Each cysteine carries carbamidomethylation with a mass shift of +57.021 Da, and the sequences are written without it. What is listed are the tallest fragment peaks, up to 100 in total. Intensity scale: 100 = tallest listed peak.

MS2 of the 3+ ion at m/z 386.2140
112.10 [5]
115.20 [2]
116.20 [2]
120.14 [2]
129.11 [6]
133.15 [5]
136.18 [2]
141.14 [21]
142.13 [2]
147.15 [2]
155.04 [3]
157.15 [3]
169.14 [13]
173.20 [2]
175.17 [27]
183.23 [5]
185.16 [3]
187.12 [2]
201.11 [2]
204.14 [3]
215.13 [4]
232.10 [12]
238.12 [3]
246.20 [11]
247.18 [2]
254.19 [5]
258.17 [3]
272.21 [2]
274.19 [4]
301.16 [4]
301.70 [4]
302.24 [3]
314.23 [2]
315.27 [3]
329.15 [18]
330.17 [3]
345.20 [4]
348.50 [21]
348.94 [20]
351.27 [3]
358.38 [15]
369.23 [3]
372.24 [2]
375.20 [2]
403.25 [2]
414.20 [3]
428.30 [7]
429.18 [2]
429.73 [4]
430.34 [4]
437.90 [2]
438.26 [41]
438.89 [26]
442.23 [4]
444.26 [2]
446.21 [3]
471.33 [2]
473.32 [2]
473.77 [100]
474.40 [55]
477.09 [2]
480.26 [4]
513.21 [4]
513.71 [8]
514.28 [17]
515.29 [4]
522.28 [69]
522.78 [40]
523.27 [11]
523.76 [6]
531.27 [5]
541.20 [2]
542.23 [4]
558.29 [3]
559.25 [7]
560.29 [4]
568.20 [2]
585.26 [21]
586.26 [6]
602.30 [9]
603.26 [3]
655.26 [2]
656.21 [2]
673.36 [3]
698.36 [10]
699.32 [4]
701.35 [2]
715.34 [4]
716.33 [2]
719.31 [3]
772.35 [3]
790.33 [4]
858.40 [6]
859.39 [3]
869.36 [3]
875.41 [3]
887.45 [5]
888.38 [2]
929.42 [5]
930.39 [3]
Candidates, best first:
1. IPACIAGER[+14.0157]R, probability 60%
2. IPACIAGE[+14.0157]RR, probability 25%
The doubt is over which residue is modified.
Measured neutral mass: 1155.620 Da
Assignments under the best match: 175.17 y1, 345.20 y2, 474.40 y3, 531.27 y4, 602.30 y5, 358.38 y6^2, 875.41 y7, 438.26 y7^2, 473.77 y8^2, 522.28 y9^2, 348.94 y9^3, 442.23 b4, 514.28 y4-NH3, 585.26 y5-NH3, 698.36 y6-NH3, 183.23 a2, 254.19 a3, 515.29 y4-NH3 iso1, 586.26 y5-NH3 iso1, 603.26 y5 iso1, 699.32 y6-NH3 iso1

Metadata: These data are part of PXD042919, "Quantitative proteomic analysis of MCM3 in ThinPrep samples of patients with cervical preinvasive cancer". The sample originates from Homo sapiens. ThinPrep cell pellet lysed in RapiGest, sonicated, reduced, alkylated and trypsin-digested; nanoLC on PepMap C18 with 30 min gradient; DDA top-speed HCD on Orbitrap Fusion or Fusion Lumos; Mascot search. Recorded for this sample: material: cervical cytology cells (ThinPrep liquid-based sample); method: Orbitrap Fusion Lumos, DDA. Cleaved with trypsin. Fragment masses are of low resolution, good to about 0.5 m/z.